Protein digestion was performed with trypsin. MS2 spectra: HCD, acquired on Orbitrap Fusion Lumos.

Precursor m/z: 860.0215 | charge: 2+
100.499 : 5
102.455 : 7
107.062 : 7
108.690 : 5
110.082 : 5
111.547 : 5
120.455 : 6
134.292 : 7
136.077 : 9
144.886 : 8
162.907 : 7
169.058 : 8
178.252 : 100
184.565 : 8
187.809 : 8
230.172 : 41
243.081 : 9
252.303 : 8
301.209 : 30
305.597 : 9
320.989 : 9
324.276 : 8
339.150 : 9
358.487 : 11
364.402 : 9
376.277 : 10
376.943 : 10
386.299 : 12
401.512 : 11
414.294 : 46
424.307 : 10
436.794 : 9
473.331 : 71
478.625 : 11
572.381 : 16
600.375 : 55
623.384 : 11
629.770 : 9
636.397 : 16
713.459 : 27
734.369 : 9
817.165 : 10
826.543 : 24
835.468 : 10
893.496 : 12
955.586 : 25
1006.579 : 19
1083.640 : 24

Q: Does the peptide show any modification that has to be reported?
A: Yes, record a TMT 6/10/11-plex tag on the N-terminus and a TMT 6/10/11-plex tag on K10.

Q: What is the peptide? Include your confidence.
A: (+229.16)-ALWILEQYPK(+229.16)
Match probability: 0.99

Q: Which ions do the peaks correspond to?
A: 136.08 immonium Y, 230.17 tag ion, 301.21 b1, 376.28 y1, 386.30 a2, 414.29 b2, 473.33 y2, 572.38 a3, 600.38 b3, 636.40 y3, 713.46 b4, 826.54 b5, 893.50 y5, 955.59 b6, 1006.58 y6, 1083.64 b7

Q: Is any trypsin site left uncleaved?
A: No missed cleavages.